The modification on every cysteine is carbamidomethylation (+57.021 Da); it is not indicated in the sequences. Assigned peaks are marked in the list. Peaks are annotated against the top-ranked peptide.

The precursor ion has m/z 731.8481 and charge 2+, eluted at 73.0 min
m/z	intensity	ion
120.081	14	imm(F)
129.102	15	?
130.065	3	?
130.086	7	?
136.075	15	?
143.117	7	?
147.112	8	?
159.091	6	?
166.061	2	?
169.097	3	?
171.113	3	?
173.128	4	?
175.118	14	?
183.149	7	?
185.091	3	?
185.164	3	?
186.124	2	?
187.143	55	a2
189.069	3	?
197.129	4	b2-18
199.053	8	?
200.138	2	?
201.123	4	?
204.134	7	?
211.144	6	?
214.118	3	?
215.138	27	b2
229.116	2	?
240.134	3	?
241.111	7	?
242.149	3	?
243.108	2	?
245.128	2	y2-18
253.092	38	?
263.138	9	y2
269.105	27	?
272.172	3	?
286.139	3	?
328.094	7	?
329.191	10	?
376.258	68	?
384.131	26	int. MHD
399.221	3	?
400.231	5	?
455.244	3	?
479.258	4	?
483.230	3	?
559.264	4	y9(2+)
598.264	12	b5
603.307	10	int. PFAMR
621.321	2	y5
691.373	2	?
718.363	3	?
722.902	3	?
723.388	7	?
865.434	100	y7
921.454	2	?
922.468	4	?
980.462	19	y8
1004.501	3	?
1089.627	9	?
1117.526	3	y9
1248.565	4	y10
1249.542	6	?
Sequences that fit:
* TIMHDPFAMRPF (very strong)
Modifications: none
Formula: C67H99N17O16S2
Calculated mass: 1461.6897 Da
Share of listed intensity explained: 44%
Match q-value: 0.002
From protein: Phosphoenolpyruvate carboxykinase [GTP], mitochondrial (Pck2, Q8BH04)
Cleavage: one end was not made by the enzyme

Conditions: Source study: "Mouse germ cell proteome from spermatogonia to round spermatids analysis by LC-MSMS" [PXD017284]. The sample under study is from Mus musculus. The sample: material: male germ cells; fraction: fraction 4. The digesting enzyme was trypsin. The spectra come from Q Exactive HF, and fragmentation was by HCD.